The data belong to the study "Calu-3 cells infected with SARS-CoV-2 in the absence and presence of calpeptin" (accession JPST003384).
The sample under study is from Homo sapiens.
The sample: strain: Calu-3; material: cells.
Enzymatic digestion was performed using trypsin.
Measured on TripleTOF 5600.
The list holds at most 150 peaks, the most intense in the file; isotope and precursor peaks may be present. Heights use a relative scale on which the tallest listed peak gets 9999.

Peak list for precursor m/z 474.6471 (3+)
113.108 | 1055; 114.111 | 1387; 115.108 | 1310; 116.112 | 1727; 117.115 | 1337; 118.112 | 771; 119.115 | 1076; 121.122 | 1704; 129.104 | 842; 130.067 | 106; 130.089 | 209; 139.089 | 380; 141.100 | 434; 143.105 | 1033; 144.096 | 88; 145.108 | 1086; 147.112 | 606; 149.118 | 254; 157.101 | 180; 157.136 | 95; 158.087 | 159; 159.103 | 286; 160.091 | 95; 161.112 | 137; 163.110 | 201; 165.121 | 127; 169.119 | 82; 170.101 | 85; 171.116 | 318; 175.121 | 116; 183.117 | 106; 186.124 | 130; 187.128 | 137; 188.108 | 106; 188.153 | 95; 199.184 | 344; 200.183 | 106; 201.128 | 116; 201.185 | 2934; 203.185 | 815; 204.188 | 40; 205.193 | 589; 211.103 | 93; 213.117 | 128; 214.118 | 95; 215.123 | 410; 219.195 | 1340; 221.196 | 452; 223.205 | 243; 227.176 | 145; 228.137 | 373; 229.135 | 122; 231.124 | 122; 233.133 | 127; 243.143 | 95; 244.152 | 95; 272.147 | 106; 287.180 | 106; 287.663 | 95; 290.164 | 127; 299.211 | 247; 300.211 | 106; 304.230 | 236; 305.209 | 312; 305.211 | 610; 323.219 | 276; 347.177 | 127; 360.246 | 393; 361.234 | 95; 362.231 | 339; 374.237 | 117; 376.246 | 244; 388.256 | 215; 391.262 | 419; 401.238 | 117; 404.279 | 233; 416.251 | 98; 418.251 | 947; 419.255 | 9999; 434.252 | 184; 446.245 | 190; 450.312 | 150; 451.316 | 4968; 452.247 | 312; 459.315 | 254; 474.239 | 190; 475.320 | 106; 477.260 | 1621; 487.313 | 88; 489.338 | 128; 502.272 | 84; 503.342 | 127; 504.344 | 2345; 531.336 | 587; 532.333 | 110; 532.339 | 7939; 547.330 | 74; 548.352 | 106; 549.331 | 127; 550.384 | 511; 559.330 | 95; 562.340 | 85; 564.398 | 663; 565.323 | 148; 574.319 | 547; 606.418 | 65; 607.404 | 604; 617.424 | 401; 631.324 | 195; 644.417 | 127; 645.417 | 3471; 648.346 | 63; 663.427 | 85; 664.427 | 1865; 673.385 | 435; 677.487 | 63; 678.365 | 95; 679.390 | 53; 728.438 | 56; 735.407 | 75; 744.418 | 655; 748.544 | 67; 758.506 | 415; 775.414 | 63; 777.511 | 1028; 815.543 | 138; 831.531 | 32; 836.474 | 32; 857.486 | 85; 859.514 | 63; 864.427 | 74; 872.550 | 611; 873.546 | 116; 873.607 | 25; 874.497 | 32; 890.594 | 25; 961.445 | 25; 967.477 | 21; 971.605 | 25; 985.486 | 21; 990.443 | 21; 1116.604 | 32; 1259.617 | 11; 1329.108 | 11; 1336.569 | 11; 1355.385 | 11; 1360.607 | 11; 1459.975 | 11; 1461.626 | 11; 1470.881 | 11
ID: (itraq8)-NIILGGVK(itraq8) (secure)
Elemental formula: C51[13C]14H116N16[15N]2O16 | Theoretical neutral mass: 1420.9227 Da | Precursor error: -2.3 ppm | Bond coverage: 7 of 7 | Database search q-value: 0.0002 | Taxon: Homo sapiens | Neutral mass: 1420.919 Da | Order taken from the database: none
Identified fragments:
419.255,b1
532.339,b2
451.316,y1
645.417,b3
504.344,a2
664.427,y4
116.112,tag reporter
121.122,tag reporter
114.111,tag reporter
117.115,tag reporter
115.108,tag reporter
119.115,tag reporter
113.108,tag reporter
777.511,y5
118.112,tag reporter
872.550,b6
305.211,intact tag
607.404,y3
550.384,y2
391.262,a1
758.506,b4
617.424,a3
227.176,int. II
873.546,b6 isotope
214.118,int. GGV
890.594,y6
971.605,b7